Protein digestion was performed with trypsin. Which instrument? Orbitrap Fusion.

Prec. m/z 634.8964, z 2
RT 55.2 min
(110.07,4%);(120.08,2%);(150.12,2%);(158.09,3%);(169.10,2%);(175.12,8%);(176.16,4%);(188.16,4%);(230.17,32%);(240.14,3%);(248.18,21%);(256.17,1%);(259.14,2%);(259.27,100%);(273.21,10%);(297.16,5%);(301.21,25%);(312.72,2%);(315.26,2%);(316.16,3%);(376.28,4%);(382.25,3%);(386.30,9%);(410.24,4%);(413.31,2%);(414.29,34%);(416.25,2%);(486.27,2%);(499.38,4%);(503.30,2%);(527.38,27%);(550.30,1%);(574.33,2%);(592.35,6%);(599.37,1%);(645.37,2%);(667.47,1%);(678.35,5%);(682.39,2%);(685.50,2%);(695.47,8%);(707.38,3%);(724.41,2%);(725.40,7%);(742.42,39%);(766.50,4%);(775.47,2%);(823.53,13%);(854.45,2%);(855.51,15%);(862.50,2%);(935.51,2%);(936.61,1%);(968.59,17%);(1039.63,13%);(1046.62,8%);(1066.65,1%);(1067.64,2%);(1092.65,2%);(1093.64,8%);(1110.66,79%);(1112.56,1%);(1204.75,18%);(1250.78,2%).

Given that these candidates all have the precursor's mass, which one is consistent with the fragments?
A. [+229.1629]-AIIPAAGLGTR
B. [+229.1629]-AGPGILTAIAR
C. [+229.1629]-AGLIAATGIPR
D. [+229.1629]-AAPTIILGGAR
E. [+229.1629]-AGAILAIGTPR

Answer: A, [+229.1629]-AIIPAAGLGTR. Series b and y, matched ions: 14 for A, 3 for B, 3 for C, 3 for D and 3 for E.

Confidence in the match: very high
Peak assignments: y1-NH3+ at 158.09, y1+ at 175.12, cleaved tag at 230.17, int. PAA at 240.14, y2-NH3+ at 259.14, a1+ at 273.21, int. PAAG at 297.16, b1+ at 301.21, y3-NH3+ at 316.16, a2+ at 386.30, int. PAAGL at 410.24, b2+ at 414.29, y5-NH3+ at 486.27, a3+ at 499.38, y5+ at 503.30, b3+ at 527.38, y6+ at 574.33, y7+ at 645.37, a5+ at 667.47, b5+ at 695.47, y8-H2O+ at 724.41, y8-NH3+ at 725.40, y8+ at 742.42, b6+ at 766.50, b7+ at 823.53, y9+ at 855.51, b8+ at 936.61, y10+ at 968.59